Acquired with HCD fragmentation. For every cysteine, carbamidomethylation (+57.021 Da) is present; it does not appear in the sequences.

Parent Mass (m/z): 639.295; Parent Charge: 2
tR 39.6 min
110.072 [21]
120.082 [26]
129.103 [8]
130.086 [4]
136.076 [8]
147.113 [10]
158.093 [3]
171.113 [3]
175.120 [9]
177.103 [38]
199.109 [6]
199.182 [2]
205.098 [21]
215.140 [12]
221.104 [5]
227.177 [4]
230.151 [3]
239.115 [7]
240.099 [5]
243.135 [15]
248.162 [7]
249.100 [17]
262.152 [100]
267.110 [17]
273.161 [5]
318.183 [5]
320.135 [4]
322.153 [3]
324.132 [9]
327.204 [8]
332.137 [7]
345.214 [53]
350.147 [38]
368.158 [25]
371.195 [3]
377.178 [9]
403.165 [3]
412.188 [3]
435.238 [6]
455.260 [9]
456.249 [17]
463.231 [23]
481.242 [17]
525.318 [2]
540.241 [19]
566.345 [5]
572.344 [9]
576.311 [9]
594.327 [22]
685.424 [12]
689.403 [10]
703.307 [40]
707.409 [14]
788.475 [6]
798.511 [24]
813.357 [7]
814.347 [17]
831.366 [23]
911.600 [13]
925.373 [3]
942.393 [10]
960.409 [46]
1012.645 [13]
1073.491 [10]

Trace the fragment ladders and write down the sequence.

The uncharged mass of the precursor at m/z 639.295 (2+) is 1276.575 Da.

y ladder, read from the C-terminal end, beginning with water plus a proton (19.018):
y1 175.120: +156.102 = R
y2 262.152: +87.032 = S
y3 377.178: +115.026 = D
y4 540.241: +163.063 = Y
y5 703.307: +163.066 = Y
y6 831.366: +128.059 = Q
y7 960.409: +129.043 = E
y8 1073.491: +113.082 = L/I
The last y ion falls 204.09 short of MH+, which corresponds to a mass that would fit F + G

b ions read from the N-terminal end; the starting point is a proton (1.007):
b2 205.098: +204.091 = a mass that would fit F + G
b3 318.183: +113.085 = L/I

Sequence with mass gaps: [204.091]LEQYYDSR. Any L could be I.

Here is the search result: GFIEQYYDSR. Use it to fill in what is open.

- GF: calculated 204.090, observed 204.091
Calculated mass 1276.572 Da; observed 1276.575 Da.

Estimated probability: 99%
Annotated peaks: {"175.120": "y1 +R", "262.152": "y2 +S", "377.178": "y3 +D", "540.241": "y4 +Y", "703.307": "y5 +Y", "831.366": "y6 +Q", "960.409": "y7 +E", "1073.491": "y8 +I", "205.098": "b2 +GF", "318.183": "b3 +I", "158.093": "y1-NH3", "813.357": "y6-H2O", "814.347": "y6-NH3", "942.393": "y7-H2O", "177.103": "a2", "215.140": "int. IE-CO", "243.135": "int. IE", "371.195": "int. IEQ", "120.082": "imm F", "136.076": "imm Y"}